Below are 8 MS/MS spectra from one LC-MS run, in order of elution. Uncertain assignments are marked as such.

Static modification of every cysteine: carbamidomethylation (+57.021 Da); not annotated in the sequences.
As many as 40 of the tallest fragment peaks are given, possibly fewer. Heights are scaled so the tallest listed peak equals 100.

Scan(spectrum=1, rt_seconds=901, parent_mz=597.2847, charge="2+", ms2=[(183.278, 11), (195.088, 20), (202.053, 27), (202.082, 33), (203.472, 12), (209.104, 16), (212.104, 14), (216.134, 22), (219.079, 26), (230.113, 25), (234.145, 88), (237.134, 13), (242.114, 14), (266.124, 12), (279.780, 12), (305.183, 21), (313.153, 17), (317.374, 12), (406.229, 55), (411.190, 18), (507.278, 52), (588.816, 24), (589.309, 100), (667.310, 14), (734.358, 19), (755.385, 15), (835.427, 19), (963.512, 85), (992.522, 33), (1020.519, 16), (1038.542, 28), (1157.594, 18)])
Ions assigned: none
Top hit: no reliable match

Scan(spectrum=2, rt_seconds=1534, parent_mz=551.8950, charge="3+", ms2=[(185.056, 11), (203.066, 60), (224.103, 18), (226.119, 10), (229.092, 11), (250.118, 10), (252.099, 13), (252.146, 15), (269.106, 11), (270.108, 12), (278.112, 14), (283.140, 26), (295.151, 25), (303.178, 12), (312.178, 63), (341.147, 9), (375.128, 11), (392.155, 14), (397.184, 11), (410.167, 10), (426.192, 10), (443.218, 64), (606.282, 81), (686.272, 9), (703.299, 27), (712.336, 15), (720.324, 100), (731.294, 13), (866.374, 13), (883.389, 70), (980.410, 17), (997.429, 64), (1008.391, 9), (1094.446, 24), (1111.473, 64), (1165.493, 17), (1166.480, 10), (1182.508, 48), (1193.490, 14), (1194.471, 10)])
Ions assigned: none
Top hit: no reliable match

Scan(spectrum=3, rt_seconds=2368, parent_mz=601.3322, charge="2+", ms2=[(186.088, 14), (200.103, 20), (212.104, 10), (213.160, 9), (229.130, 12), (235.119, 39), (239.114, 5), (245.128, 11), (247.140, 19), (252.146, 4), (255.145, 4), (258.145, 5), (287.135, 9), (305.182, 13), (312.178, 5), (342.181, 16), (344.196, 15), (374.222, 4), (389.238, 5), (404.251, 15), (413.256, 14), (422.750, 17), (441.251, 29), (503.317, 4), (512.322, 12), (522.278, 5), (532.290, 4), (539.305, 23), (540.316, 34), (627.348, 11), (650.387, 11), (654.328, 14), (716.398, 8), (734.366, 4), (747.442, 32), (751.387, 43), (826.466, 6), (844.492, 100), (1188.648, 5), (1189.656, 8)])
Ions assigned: y3 +SAK (305.182), y4 +V (404.251), y5 +V (503.317), y6 +F (650.387), y7 +P (747.442), y7^2 (374.222), y8 +P (844.492), y8^2 (422.750), b3-H2O (212.104), internal VSA (258.145), internal TGQ (287.135), internal PPF (342.181), internal PFV (344.196), internal PPFV (441.251), internal PPFVV (540.316), internal PPFVVS (627.348)
Top hit: ATGQPPFVVSAK (firm, 99%)
Error: -0.4 ppm; Matched intensity: 53%; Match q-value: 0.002; Protein's organism: Leishmania mexicana
Probably co-isolated: AAGMEDGQDPHTPVQLPDNLHR [z=4] - b3 (200.103), y2 (312.178), y4 (539.305), y5 (654.328), y6 (751.387), y10 (1188.648)

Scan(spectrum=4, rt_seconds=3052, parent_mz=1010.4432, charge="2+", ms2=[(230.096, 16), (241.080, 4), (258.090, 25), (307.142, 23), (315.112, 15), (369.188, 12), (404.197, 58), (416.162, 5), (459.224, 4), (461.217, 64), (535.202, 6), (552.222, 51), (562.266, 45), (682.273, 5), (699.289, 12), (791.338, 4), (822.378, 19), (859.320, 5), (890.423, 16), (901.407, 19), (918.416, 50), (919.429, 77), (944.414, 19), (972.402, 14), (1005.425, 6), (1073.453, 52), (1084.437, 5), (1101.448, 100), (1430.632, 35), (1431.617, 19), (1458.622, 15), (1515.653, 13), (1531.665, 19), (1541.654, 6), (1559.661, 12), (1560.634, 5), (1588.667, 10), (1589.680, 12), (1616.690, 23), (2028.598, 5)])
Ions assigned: none
Top hit: no reliable match

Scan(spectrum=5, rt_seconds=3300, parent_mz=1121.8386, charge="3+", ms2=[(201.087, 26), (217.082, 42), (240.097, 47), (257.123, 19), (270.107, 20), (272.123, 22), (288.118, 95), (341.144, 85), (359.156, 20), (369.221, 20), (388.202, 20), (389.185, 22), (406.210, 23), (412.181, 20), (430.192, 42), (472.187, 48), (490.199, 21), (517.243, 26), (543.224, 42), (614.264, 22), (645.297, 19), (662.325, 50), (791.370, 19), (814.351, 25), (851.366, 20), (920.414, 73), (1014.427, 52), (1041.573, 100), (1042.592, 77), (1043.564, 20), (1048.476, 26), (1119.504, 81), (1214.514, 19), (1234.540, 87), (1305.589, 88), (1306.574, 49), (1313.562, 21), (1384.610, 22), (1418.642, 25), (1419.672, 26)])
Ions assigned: none
Top hit: unidentified

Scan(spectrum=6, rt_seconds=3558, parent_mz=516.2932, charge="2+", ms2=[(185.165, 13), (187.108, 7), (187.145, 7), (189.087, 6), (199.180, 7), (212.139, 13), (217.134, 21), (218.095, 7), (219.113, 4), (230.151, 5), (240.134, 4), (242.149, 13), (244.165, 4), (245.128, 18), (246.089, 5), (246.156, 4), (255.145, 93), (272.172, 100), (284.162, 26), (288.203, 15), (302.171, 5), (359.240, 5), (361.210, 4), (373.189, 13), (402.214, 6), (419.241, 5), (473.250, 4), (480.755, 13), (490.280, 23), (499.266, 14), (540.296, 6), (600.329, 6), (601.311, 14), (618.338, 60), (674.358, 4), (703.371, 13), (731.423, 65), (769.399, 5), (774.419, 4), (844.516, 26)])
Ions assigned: none
Top hit: unknown

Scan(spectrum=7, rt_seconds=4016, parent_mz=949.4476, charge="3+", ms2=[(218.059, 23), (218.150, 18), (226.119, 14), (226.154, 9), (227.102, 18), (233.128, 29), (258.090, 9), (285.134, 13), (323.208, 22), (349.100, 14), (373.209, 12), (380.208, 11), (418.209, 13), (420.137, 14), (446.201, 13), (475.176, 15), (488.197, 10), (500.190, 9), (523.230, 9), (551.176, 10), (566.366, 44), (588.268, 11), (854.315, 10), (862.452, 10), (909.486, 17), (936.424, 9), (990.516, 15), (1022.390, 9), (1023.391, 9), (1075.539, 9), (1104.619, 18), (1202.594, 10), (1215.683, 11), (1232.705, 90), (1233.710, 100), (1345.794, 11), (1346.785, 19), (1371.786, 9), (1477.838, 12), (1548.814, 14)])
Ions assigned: none
Top hit: no confident match

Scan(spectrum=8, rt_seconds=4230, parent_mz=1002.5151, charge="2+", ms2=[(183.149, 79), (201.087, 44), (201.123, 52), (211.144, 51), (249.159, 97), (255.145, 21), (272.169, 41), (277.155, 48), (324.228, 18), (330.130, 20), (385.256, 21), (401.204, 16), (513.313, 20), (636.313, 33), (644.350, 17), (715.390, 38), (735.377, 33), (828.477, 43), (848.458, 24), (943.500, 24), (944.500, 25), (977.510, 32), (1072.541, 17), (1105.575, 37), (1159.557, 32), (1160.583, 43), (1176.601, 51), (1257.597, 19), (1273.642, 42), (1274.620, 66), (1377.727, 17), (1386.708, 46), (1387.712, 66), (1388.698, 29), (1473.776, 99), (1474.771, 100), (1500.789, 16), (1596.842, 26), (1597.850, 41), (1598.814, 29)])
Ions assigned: none
Top hit: unidentified

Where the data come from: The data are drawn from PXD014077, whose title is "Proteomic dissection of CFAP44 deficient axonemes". The sample comes from Leishmania mexicana MHOM/GT/2001/U1103. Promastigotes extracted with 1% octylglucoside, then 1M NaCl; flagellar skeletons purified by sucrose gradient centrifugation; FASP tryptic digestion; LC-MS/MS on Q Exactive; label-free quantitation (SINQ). Recorded for this sample: strain: MHOM/GT/2001/U1103 Cas9 T7; material: flagellar skeletons (axonemes) of promastigotes; genotype: parental (Cas9 T7); extract: detergent- and salt-insoluble flagellar skeleton fraction. The protease here was trypsin. Instrument: Q Exactive; fragmentation: HCD.